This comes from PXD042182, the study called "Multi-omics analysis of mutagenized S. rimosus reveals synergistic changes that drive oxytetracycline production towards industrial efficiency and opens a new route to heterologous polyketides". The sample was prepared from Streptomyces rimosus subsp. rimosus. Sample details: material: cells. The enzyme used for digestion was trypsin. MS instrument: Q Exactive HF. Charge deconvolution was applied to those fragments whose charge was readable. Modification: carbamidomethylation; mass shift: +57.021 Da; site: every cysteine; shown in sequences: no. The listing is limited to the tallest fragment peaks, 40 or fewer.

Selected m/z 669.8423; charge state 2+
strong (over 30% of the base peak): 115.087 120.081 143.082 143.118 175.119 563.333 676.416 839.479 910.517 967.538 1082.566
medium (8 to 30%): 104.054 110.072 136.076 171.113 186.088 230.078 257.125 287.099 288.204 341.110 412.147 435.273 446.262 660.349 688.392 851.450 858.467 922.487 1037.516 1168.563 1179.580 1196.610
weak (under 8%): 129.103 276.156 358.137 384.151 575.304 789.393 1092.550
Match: AANDGAYLQFLR, probability 99%
Mods: none; Formula: C60H91N17O18; Theoretical neutral mass: 1337.6728 Da; Error: -2.1 ppm; Matched intensity: 72%; Backbone bonds with an ion: 10 of 11; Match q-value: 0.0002; From protein: Cupin domain protein (SRIMR7_19410, A0ABY3Z7A2); Protein's organism: Streptomyces rimosus; Neutral mass: 1337.670 Da; Order taken from the database: none
Peak annotations: 115.087 [a2]; 120.081 [imm F]; 136.076 [imm Y]; 143.082 [b2]; 175.119 [y1]; 186.088 [int(AN)]; 230.078 [int(ND)]; 257.125 [b3]; 287.099 [int(NDG)]; 288.204 [y2]; 358.137 [int(ANDG)]; 412.147 [b5-NH3]; 435.273 [y3]; 563.333 [y4]; 676.416 [y5]; 839.479 [y6]; 910.517 [y7]; 967.538 [y8]; 1082.566 [y9]; 1179.580 [y10-NH3]; 1196.610 [y10]